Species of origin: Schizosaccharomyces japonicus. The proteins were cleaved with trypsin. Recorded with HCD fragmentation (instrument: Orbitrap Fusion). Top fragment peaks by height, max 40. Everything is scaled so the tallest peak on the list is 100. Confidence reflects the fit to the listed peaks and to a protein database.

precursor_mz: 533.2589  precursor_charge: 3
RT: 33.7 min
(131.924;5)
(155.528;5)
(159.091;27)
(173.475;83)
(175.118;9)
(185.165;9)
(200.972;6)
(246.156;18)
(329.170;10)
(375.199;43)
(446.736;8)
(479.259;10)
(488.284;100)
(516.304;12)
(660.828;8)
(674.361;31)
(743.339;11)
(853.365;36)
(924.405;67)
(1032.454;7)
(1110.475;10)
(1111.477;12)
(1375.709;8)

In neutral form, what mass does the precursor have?
First m/z − 1.00728, then × 3: 1596.755 Da.

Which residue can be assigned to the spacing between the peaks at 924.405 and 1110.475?
gap=186.070; residue=tryptophan (W); residue mass=186.079

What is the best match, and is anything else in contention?
IVEHSN(deam)GDAWLEAR, probability 0.90

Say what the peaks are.
159.09 Imm-W, 175.12 y1, 185.17 a2, 246.16 y2, 329.17 y5-NH3++, 375.20 y3, 479.26 b4, 488.28 y4, 674.36 y5, 853.37 b8, 924.41 b9, 1110.48 b10, 1111.48 b10 iso1

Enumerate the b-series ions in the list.
b4, b8, b9 and b10.

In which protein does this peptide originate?
Hsp70-like protein (ssc1, B6JYF3), residues 139 to 152.

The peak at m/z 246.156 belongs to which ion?
m/z 246.156: y2, the last 2 residues (AR), charge 1+.